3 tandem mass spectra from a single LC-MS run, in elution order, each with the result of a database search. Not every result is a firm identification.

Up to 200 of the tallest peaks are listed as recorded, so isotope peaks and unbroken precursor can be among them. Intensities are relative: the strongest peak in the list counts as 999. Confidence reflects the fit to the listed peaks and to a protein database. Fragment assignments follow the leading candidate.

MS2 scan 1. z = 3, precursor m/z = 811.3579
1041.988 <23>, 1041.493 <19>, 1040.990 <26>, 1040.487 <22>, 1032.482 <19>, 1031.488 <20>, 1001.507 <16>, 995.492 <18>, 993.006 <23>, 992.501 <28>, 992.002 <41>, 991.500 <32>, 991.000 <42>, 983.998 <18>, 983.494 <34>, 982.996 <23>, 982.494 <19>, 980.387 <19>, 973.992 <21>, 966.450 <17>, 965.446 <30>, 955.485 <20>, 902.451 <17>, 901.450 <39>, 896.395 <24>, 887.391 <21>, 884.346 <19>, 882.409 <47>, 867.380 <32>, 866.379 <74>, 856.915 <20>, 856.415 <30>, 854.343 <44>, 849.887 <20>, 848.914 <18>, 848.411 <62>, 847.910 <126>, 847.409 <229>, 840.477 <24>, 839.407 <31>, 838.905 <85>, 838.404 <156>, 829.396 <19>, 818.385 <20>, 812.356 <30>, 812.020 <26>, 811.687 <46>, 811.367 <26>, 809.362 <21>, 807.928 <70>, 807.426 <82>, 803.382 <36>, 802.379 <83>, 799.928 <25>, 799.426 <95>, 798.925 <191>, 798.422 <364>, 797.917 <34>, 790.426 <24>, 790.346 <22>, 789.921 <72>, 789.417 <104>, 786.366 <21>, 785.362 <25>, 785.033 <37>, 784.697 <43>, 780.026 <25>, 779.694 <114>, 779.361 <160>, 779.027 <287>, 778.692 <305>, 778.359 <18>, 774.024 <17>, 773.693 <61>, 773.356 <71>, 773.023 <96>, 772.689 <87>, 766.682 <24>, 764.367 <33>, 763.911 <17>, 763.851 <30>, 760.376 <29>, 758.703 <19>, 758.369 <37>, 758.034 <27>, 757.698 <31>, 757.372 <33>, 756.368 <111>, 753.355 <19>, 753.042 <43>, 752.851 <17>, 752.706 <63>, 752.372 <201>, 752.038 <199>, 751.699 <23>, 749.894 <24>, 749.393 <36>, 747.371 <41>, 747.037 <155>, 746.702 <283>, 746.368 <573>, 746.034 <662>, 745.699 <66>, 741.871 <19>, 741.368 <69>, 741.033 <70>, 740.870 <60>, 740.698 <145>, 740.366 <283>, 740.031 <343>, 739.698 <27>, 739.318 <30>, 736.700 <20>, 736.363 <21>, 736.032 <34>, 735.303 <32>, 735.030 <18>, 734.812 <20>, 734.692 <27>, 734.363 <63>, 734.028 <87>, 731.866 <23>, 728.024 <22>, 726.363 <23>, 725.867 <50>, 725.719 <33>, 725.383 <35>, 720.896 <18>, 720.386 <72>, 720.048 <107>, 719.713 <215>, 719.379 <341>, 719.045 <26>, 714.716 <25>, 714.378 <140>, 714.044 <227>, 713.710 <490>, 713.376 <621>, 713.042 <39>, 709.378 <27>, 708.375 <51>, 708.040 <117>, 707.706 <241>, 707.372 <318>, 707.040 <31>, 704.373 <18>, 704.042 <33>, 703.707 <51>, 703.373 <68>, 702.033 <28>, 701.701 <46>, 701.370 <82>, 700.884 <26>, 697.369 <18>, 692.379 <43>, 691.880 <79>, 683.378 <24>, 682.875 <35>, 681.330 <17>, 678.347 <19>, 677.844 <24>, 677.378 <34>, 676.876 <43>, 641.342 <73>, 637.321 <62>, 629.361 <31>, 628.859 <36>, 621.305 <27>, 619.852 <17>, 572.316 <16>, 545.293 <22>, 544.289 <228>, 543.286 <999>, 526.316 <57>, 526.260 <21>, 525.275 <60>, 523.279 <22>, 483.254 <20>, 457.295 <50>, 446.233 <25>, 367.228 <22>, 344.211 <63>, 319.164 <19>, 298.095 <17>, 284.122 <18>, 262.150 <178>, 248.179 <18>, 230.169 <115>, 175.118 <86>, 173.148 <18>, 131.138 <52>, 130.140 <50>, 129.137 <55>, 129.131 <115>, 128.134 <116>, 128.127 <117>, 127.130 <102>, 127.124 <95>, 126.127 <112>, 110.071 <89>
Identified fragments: 126.127 tag reporter; 127.124 tag reporter; 127.130 tag reporter; 128.127 tag reporter; 128.134 tag reporter; 129.131 tag reporter; 129.137 tag reporter; 130.140 tag reporter; 131.138 tag reporter; 175.118 y1; 230.169 cleaved tag; 262.150 y2; 344.211 b1; 446.233 y4; 457.295 b2; 525.275 y5-H2O; 526.260 y5-NH3; 526.316 b3-H3PO4; 543.286 y5; 544.289 y5 13C; 545.293 y5 13C2; 572.316 y9-H3PO4++; 621.305 y9++; 628.859 y10-H3PO4++; 629.361 y10-H3PO4++ 13C; 641.342 b4-H3PO4; 677.844 y10++; 678.347 y10++ 13C; 725.867 b9-H3PO4++; 726.363 b9-H3PO4++ 13C; 739.318 b4; 756.368 b5-H3PO4; 757.372 b5-H3PO4 13C; 778.692 p-H3PO4+++; 779.027 p-H3PO4+++ 13C; 779.361 p-H3PO4+++ 13C2; 779.694 p-H3PO4+++ 13C3; 809.362 b10-H2O++; 854.343 b5; 884.346 y8; 896.395 b12-H3PO4++; 980.387 b7-H3PO4
Proposed sequence: (tmt)-NLS(ph)DDGS(ph)LK(tmt)SSS(ph)PPSSR (moderate); (tmt)-NLS(ph)DDGS(ph)LK(tmt)S(ph)SSPPSSR (very low); (tmt)-NLS(ph)DDGS(ph)LK(tmt)SS(ph)SPPSSR (very low)

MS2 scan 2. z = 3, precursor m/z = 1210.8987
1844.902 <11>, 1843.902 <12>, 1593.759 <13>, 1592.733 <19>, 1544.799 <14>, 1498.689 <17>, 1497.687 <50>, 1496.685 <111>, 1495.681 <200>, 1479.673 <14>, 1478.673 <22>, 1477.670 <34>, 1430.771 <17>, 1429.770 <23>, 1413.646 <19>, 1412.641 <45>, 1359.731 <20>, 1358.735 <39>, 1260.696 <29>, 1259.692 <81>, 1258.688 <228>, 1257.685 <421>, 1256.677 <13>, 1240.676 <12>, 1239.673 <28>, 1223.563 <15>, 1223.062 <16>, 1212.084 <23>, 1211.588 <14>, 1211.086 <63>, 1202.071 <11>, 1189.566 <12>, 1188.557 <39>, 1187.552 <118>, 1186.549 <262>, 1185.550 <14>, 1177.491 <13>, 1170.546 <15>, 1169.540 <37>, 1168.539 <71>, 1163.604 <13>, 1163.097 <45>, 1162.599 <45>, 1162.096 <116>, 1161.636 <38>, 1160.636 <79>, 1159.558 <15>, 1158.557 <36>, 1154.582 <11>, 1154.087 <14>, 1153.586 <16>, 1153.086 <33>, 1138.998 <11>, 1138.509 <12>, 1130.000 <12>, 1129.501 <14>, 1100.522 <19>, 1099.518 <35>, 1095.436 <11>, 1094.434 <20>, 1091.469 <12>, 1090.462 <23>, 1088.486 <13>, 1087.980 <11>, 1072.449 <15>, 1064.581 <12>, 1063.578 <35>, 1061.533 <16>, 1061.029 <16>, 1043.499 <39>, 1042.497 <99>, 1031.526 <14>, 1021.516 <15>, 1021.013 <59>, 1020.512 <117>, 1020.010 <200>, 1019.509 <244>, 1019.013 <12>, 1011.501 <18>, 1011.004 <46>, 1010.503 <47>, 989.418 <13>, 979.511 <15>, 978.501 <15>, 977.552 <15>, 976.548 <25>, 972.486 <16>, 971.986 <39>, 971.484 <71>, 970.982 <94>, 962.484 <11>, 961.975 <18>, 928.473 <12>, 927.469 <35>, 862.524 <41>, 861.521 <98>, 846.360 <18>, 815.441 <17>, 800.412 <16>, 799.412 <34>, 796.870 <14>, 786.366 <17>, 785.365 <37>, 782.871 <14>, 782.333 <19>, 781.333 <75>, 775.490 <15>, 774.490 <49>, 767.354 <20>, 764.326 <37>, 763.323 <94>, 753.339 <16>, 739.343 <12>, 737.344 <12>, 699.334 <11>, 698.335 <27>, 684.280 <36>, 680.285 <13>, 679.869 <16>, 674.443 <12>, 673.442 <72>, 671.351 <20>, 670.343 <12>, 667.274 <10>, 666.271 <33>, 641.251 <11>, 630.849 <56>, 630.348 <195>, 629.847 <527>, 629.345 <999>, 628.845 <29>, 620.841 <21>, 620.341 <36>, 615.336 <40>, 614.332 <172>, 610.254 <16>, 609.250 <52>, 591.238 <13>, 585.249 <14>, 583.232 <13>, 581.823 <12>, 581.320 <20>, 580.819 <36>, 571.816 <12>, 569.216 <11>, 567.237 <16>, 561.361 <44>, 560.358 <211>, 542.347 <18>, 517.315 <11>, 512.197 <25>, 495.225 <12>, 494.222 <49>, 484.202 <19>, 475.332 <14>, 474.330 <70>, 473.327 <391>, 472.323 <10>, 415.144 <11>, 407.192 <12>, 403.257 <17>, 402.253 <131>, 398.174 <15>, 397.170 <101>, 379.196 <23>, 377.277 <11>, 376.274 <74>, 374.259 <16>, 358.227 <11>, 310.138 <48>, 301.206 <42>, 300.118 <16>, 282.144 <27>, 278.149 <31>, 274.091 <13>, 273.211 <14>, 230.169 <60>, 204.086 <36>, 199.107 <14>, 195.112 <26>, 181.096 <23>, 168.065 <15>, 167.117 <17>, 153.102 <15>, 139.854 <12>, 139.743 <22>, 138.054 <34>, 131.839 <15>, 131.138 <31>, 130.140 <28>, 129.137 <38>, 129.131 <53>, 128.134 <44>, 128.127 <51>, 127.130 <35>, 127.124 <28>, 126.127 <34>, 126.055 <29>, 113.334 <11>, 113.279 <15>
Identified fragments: 126.127 tag reporter; 127.124 tag reporter; 127.130 tag reporter; 128.127 tag reporter; 128.134 tag reporter; 129.131 tag reporter; 129.137 tag reporter; 130.140 tag reporter; 131.138 tag reporter; 167.117 int. PP-CO; 181.096 int. TP-H2O; 195.112 int. PP; 199.107 int. TP; 230.169 cleaved tag; 273.211 a1; 282.144 int. PPS; 300.118 int. PSD; 301.206 b1; 374.259 a2; 376.274 y1; 377.277 y1 13C; 379.196 int. PPPS; 397.170 int. PPSD; 398.174 int. PPSD 13C; 402.253 b2; 403.257 b2 13C; 415.144 int. PSDD; 473.327 y2; 474.330 y2 13C; 475.332 y2 13C2; 484.202 int. PPSDS; 494.222 int. PPPSD; 495.225 int. PPPSD 13C; 512.197 int. PPSDD; 542.347 y3-H2O; 560.358 y3; 561.361 y3 13C; 571.816 y9-H2O++; 580.819 y9++; 581.320 y9++ 13C; 581.823 y9++ 13C2; 583.232 int. PPSDDA; 585.249 int. PPSDST; 609.250 int. PPPSDD; 610.254 int. PPPSDD 13C; 614.332 b4; 615.336 b4 13C; 620.341 y10-H2O++; 620.841 y10-H2O++ 13C; 629.345 y10++; 629.847 y10++ 13C; 630.348 y10++ 13C2; 630.849 y10++ 13C3; 641.251 int. PN(deam)GQQD; 671.351 b5; 673.442 y4; 674.443 y4 13C; 679.869 y11++; 774.490 y5; 775.490 y5 13C; 799.412 b6; 800.412 b6 13C; 861.521 y6; 862.524 y6 13C; 927.469 b7; 928.473 b7 13C; 961.975 y17-H2O++; 962.484 y17-H2O++ 13C; 970.982 y17++; 971.484 y17++ 13C; 971.986 y17++ 13C2; 972.486 y17++ 13C3; 976.548 y7; 977.552 y7 13C; 1010.503 y18-H2O++; 1011.004 y18-H2O++ 13C; 1011.501 y18-H2O++ 13C2; 1019.509 y18++; 1020.010 y18++ 13C; 1020.512 y18++ 13C2; 1021.013 y18++ 13C3; 1042.497 b8; 1043.499 b8 13C; 1061.029 y19-H3PO4++; 1061.533 y19-H3PO4++ 13C; 1063.578 y8; 1064.581 y8 13C; 1099.518 b9; 1100.522 b9 13C; 1158.557 a10; 1159.558 a10 13C; 1160.636 y9; 1161.636 y9 13C; 1168.539 b10-H2O; 1169.540 b10-H2O 13C; 1170.546 b10-H2O 13C2; 1186.549 b10; 1187.552 b10 13C; 1188.557 b10 13C2; 1189.566 b10 13C3; 1223.062 y21++; 1223.563 y21++ 13C; 1239.673 y10-H2O; 1240.676 y10-H2O 13C; 1257.685 y10; 1258.688 y10 13C; 1259.692 y10 13C2; 1260.696 y10 13C3; 1358.735 y11; 1359.731 y11 13C; 1412.641 b12; 1413.646 b12 13C; 1429.770 y12; 1430.771 y12 13C; 1495.681 b13-H3PO4; 1496.685 b13-H3PO4 13C; 1497.687 b13-H3PO4 13C2; 1498.689 b13-H3PO4 13C3; 1544.799 y13; 1592.733 b14-H3PO4; 1843.902 y16; 1844.902 y16 13C
Proposed sequence: (tmt)-ATPN(deam)GQQDGSPET(ph)PPPSDDATPPSDSTLSPK(tmt) (high)

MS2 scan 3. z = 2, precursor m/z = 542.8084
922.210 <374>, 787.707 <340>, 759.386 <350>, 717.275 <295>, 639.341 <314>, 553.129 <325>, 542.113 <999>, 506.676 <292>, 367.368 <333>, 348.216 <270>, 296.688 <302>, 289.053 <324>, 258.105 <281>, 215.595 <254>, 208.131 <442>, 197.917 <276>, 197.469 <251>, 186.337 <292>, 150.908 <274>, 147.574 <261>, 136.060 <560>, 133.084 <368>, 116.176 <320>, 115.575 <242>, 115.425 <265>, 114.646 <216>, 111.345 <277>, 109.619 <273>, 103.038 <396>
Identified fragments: 639.341 b4
Proposed sequence: (tmt)-NTHGRNR selected as M+1 (low)

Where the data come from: The sample is from Danio rerio. Sample details: material: liver; extract: IMAC phosphopeptide enrichment; tmt mix: wild type and elovl6 knockout livers. Protease for the digest: trypsin. Measured on Q Exactive Plus (HCD).